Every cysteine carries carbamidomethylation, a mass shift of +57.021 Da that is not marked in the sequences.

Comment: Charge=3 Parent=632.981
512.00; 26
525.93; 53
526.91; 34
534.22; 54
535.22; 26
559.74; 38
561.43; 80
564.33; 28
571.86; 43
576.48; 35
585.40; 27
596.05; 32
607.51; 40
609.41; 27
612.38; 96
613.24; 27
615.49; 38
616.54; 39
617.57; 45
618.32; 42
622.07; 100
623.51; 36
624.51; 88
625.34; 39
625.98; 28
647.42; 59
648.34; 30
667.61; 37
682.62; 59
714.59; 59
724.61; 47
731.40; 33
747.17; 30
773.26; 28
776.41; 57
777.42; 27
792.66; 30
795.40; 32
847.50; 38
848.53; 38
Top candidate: LAEHLDKNEAELETER
Assignment confidence: firm
Formula: C79H129N23O31
Monoisotopic mass: 1895.9225 Da
Bond coverage: 7 of 15
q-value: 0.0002
Protein: Uncharacterized protein (CHLRE_06g255100v5, A0A2K3DMB8)
Residues: 507-522
Residues the ladder does not order: L1-E3, H4-L5, D6-E9, T14-R16
Matched peaks: {"525.93": "b9^2+", "534.22": "y4", "535.22": "y4 isotope", "561.43": "b10^2+", "564.33": "b5", "625.98": "b11^2+", "647.42": "y5", "648.34": "y5 isotope", "667.61": "y11^2+", "682.62": "b12^2+", "747.17": "b13^2+", "776.41": "y6", "777.42": "y6 isotope", "792.66": "y13^2+", "847.50": "y7"}

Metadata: The origin of the sample is Chlamydomonas reinhardtii. Enzymatic digestion was performed using trypsin. The fragment scans are low resolution (about ±0.5 m/z).